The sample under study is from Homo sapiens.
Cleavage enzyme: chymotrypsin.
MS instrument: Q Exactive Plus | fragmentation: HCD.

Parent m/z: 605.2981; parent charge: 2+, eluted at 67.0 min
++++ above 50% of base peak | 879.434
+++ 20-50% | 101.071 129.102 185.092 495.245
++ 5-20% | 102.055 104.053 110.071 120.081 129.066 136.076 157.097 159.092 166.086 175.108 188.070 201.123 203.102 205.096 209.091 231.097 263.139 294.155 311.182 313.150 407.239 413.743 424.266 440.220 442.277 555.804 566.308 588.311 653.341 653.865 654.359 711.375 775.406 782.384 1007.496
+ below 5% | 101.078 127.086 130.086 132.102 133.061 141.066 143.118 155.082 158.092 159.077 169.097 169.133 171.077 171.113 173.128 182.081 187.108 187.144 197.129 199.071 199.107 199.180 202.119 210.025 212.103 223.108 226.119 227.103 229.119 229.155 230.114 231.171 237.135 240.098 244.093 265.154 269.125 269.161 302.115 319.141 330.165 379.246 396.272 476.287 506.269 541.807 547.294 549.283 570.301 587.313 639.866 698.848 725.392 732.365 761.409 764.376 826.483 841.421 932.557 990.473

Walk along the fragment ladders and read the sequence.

The precursor ion at m/z 605.2981 carries charge 2+, so its neutral mass is 1208.582 Da.

Here is the y series, read from the C-terminus and starting from water plus a proton (19.018):
y1 166.086: +147.068 = F
y2 313.150: +147.064 = F
y4 566.308: +253.158 = a gap that may be P + R (this step gives no order)
y5 653.341: +87.033 = S
y6 782.384: +129.043 = E
y7 879.434: +97.050 = P
y8 1007.496: +128.062 = Q
Spacing between the final y ion and MH+: 202.09 = a gap that may be A + M, or T + T (this step gives no order)

Together the steps give <gap 202.09>QPES<gap 253.158>FF, with each open stretch written as its mass.

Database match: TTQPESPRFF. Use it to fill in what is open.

202.09 = TT (calculated 202.095)
253.158 = PR (calculated 253.154)
The peptide's calculated mass is 1208.583 Da.

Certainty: 0.99
Peak annotations: y1+ (166.086); y2+ (313.150); y4+ (566.308); y5+ (653.341); y6+ (782.384); y7+ (879.434); y7++ (440.220); y8+ (1007.496); b2+ (203.102); y4-NH3+ (549.283); y6-H2O+ (764.376); y8-NH3+ (990.473); y8-H2O++ (495.245); b2-H2O+ (185.092); a2+ (175.108); imm Q (101.071); imm E (102.055); imm F (120.081)